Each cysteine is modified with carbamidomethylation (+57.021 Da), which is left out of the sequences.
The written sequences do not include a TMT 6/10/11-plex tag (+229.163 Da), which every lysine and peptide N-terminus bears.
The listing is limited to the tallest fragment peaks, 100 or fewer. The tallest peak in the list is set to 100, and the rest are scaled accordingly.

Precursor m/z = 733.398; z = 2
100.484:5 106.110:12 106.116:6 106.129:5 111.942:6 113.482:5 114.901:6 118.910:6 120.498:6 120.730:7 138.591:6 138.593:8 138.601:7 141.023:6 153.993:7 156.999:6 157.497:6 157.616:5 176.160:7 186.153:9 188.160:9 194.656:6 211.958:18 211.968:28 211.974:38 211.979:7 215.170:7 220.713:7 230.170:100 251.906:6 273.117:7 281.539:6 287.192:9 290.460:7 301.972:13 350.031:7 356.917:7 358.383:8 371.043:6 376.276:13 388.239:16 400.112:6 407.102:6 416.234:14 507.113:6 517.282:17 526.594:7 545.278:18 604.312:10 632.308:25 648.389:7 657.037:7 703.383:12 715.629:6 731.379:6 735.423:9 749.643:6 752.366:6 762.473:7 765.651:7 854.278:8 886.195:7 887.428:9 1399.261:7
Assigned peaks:
y1 376.276
y4 648.389
y5 735.423
b1 287.192
b2 416.234
b3 545.278
b4 632.308
b5 731.379
b7-18 887.428
a2 388.239
a3 517.282
a4 604.312
a5 703.383
int(SAN) 273.117
cleaved tag 230.170
Plausible peptides:
1) GEESVSSANK | 0.99
Chemical formula: C55[13C]8H106N14[15N]2O23
Theoretical neutral mass: 1464.7826 Da
Cleavages seen: 7 of 9
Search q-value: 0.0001
Protein: Alpha-soluble NSF attachment protein (alphaSnap, Q23983)
Location: 152-161
Organism: Drosophila melanogaster
Precursor neutral mass: 1464.781 Da
Stretches of unproven order: S7-N9

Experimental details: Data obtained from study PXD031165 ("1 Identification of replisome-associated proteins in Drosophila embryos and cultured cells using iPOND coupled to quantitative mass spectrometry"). The sample was obtained from Drosophila melanogaster. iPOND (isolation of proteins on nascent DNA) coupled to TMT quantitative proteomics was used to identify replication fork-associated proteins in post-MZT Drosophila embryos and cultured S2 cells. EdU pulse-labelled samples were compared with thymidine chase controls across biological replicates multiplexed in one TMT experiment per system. The sample: material: whole embryos; time: 3-5 h after egg laying (post-MZT); extract: iPOND streptavidin pull-down of EdU-labelled nascent chromatin; multiplexed conditions: EdU pulse and thymidine chase replicates. The sample was digested using trypsin. Fragmentation was done with HCD.